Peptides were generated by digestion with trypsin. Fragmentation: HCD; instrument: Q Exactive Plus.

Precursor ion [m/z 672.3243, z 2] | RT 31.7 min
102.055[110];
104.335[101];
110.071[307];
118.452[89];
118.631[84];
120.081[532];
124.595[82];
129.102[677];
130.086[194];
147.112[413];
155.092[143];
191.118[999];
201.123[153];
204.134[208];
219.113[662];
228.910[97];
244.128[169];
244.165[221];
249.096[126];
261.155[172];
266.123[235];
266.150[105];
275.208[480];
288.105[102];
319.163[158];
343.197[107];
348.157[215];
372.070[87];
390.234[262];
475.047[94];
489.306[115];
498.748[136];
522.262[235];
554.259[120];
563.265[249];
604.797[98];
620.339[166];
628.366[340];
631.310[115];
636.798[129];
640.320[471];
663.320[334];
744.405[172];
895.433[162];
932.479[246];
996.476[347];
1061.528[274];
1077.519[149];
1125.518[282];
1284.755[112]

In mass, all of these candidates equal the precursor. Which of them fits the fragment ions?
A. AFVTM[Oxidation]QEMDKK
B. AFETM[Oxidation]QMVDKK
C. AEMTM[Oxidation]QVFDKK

Candidate B. The number of matched b and y ions is 7 for A, 13 for B and 4 for C.

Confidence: high
Identified fragments: 191.118 [a2]; 129.102 [y1-H2O]; 219.113 [b2]; 120.081 [Imm-F]; 275.208 [y2]; 640.320 [parent-CH4SO++]; 147.112 [y1]; 996.476 [y8]; 663.320 [parent-H2O++]; 1125.518 [y9]; 1061.528 [y9-CH4SO]; 390.234 [y3]; 563.265 [y9++]; 932.479 [y8-CH4SO]; 348.157 [b3]; 130.086 [y1-NH3]; 244.128 [internal-DK]; 620.339 [y5]; 895.433 [y7]; 498.748 [y8++]; 636.798 [y10++]; 554.259 [y9-H2O++]; 489.306 [y4]; 102.055 [Imm-E]; 343.197 [internal-VDK]; 604.797 [y10-CH4SO++]